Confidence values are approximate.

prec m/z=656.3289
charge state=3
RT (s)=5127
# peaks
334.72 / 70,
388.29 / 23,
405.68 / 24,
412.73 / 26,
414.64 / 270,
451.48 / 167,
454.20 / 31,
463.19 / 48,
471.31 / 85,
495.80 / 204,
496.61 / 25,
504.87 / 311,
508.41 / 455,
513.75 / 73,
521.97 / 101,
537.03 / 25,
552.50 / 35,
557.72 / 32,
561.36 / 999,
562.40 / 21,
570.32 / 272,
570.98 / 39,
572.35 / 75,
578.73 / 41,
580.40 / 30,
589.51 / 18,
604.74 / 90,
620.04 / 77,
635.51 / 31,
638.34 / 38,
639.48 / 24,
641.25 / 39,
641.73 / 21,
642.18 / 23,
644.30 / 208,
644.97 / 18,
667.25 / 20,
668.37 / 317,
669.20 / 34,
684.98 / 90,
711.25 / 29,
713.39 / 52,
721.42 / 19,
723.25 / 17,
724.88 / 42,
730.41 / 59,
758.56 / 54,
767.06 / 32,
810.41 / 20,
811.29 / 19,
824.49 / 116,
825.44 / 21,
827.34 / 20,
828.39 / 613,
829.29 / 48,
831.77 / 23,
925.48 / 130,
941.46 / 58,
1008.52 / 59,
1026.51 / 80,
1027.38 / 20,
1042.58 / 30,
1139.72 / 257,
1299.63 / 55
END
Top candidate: [TMTpro]-N[Deamidated]C[Carbamidomethyl]MLTTLC[Carbamidomethyl]C[Carbamidomethyl]GK[TMTpro] (very high)
Mods: a TMTpro tag on the N-terminus, deamidation on N1, carbamidomethylation on C2, carbamidomethylation on C8, carbamidomethylation on C9 and a TMTpro tag on K11
Monoisotopic mass: 1965.9641 Da
Matched intensity: 75%
Cleavages seen: 9 of 10
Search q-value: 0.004
Identified fragments:
| m/z | ion |
|---|---|
| 451.48 | y1 |
| 508.41 | y2 |
| 668.37 | y3 |
| 334.72 | y3²⁺ |
| 828.39 | y4 |
| 414.64 | y4²⁺ |
| 941.46 | y5 |
| 471.31 | y5²⁺ |
| 1042.58 | y6 |
| 521.97 | y6²⁺ |
| 572.35 | y7²⁺ |
| 580.40 | b2 |
| 711.25 | b3 |
| 824.49 | b4 |
| 925.48 | b5 |
| 1026.51 | b6 |
| 1139.72 | b7 |
| 570.32 | b7²⁺ |
| 1299.63 | b8 |
| 730.41 | b9²⁺ |
| 810.41 | y4-H2O |
| 1008.52 | b6-H2O |
| 504.87 | b6-H2O²⁺ |
| 561.36 | b7-H2O²⁺ |
| 669.20 | y3 13C |
| 825.44 | b4 13C |
| 829.29 | y4 13C |
| 1027.38 | b6 13C |

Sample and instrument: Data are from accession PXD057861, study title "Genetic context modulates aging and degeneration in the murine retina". Biological source: Mus musculus. Conditions of this sample: material: retina; mixed conditions: nine mouse strains at 4, 12 and 18 months, both sexes, plus pooled carrier channel. The protease used was trypsin. Which instrument and fragmentation? Orbitrap Eclipse and CID. Fragment m/z values are accurate only to about 0.5.